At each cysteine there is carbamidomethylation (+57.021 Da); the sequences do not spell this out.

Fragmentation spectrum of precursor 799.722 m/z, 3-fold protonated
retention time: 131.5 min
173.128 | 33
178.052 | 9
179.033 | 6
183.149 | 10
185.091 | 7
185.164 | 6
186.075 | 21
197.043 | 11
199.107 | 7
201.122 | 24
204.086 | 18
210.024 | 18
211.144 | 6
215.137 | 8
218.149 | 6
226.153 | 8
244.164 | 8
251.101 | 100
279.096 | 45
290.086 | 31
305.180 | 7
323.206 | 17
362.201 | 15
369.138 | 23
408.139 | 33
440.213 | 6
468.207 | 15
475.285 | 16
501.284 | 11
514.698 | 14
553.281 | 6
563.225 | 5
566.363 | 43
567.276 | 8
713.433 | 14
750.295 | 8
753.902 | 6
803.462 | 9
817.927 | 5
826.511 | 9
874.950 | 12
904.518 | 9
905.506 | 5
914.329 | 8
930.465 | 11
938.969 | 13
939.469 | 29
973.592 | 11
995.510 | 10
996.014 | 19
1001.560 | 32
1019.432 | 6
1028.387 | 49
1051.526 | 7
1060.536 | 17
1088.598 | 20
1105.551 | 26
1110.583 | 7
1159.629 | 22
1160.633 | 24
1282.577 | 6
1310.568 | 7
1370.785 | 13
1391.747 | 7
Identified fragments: 218.149 y2, 305.180 y3, 362.201 y4, 475.285 y5, 803.462 y8, 1001.560 y10, 501.284 y10(2+), 1088.598 y11, 1159.629 y12, 938.969 y18(2+), 995.510 y19(2+), 279.096 b2, 408.139 b3, 1028.387 b8, 201.122 y2-17, 930.465 y18-17(2+), 1051.526 y20-17(2+), 251.101 a2, 183.149 PL-28 internal, 185.091 SP internal, 199.107 PT internal, 211.144 PL internal, 215.137 TL internal, 939.469 y18(2+) isotope, 996.014 y19(2+) isotope, 1160.633 y12 isotope
Candidate: DYEIENQNPLASPTNTLLGSAK plus a sodium ion in place of a proton (+21.982 Da), site not determined, 0.90
Species: Mus musculus
Measured neutral mass: 2396.144 Da

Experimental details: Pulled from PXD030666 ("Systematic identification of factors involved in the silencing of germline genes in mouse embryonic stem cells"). Species of origin: Mus musculus. The sample: material: embryonic stem cells; genotype: Usp7 knockout; treatment: anti-USP7 immunoprecipitation; extract: USP7 immunoprecipitate. The enzyme used for digestion was trypsin. Acquisition instrument: Q Exactive Plus.